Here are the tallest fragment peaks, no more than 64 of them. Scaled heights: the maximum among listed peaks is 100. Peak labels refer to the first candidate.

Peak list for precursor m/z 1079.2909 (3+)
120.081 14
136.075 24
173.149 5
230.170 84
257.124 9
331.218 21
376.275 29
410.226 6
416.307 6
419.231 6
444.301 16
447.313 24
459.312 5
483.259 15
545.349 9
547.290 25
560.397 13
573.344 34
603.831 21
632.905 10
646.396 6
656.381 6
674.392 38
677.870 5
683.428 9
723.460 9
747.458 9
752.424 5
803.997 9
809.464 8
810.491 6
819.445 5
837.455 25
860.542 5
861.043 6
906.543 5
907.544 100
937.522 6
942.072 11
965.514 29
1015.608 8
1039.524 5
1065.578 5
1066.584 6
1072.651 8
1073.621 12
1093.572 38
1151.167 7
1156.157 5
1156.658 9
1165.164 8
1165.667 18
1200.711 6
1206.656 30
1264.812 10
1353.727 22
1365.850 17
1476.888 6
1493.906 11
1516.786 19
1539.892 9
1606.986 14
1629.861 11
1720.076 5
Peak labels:
| m/z | ion |
|---|---|
| 376.275 | y1 |
| 447.313 | y2 |
| 560.397 | y3 |
| 723.460 | y4 |
| 810.491 | y5 |
| 907.544 | y6 |
| 1264.812 | y7 |
| 632.905 | y7²⁺ |
| 1365.850 | y8 |
| 683.428 | y8²⁺ |
| 1493.906 | y9 |
| 747.458 | y9²⁺ |
| 1606.986 | y10 |
| 803.997 | y10²⁺ |
| 1720.076 | y11 |
| 860.542 | y11²⁺ |
| 942.072 | y12²⁺ |
| 1015.608 | y13²⁺ |
| 331.218 | b1 |
| 444.301 | b2 |
| 573.344 | b3 |
| 674.392 | b4 |
| 837.455 | b5 |
| 965.514 | b6 |
| 1093.572 | b7 |
| 1206.656 | b8 |
| 1353.727 | b9 |
| 1516.786 | b10 |
| 1629.861 | b11 |
| 1165.164 | b15²⁺ |
| 1476.888 | y9-NH3 |
| 656.381 | b4-H2O |
| 819.445 | b5-H2O |
| 1156.157 | b15-H2O²⁺ |
| 1156.658 | b15-NH3²⁺ |
| 416.307 | a2 |
| 545.349 | a3 |
| 646.396 | a4 |
| 809.464 | a5 |
| 937.522 | a6 |
| 1065.578 | a7 |
| 1073.621 | precursor-NH3³⁺ |
| 257.124 | internal QQ |
| 459.312 | internal TK(tmt) |
| 120.081 | imm F |
| 136.075 | imm Y |
| 230.170 | intact tag |
| 861.043 | y11²⁺ iso1 |
| 1066.584 | a7 iso1 |
| 1165.667 | b15²⁺ iso1 |
Top hit: (tmt)-TLETYQQLFYLLQTK(tmt)PSYLAK(tmt)
How sure: 99%
Other candidates: none in contention
Modifications: a TMT 6/10/11-plex tag on the N-terminus, a TMT 6/10/11-plex tag on K15 and a TMT 6/10/11-plex tag on K21 | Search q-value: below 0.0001 | Protein's organism: Mus musculus | Stretches of unproven order: none

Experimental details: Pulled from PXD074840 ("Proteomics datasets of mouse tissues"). Species of origin: Mus musculus. The sample: strain: C57BL/6N; sex: male and female mixed in TMT set. Peptides were generated by digestion with trypsin. Precursors were fragmented using HCD; instrument: Orbitrap Exploris 240.